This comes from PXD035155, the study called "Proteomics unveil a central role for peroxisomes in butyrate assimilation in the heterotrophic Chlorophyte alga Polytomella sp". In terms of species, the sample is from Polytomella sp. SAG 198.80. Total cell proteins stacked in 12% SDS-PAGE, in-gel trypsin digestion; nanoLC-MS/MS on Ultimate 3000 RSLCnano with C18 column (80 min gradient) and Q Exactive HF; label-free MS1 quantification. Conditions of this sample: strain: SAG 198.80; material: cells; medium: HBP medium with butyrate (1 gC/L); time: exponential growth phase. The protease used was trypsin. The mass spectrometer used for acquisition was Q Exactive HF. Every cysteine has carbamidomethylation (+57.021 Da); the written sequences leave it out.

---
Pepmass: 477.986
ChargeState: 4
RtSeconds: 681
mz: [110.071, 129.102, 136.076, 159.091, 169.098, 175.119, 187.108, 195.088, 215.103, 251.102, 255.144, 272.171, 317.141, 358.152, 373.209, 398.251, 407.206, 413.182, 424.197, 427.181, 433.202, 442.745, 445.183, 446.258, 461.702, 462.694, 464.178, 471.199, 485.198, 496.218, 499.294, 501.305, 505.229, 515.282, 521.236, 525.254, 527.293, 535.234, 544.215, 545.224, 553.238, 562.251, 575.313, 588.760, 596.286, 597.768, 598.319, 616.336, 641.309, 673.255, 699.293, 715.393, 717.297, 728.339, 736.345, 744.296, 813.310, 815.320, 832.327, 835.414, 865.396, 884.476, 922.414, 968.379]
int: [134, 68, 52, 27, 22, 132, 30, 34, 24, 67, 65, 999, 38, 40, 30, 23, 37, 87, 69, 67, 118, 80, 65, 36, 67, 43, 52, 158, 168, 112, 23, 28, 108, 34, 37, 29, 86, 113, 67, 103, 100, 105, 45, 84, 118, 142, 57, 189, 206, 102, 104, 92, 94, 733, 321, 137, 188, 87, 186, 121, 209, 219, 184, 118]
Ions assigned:
y1+ +R	175.12
y3+ +MT	407.21
y5+ +YA	641.31
y6+ +S	728.34
y7+ +H	865.40
y7++	433.20
y8+ +G	922.41
y9++ +S	505.23
y10++ +N	562.25
y11++ +A	597.77
b6+	616.34
b7+ +V	715.39
y7-H2O++	424.20
y9-H2O++	496.22
y11-H2O++	588.76
b6-H2O+	598.32
int GHSY	445.18
imm. H	110.07
imm. Y	136.08
What it could be:
1. TKLESGVANSGHSYAMTR (firm, 99%)
Mods: none | Intensity explained: 38% | Bonds covered: 10 of 17 | From protein: Peptidase M16C associated domain-containing protein (PPAR00522_LOCUS9137, A0A7S0UV25) | Residues: 181-198 | Measured neutral mass: 1907.915 Da | Residues whose order the peaks leave open: T1-G6, Y14-A15, M16-T17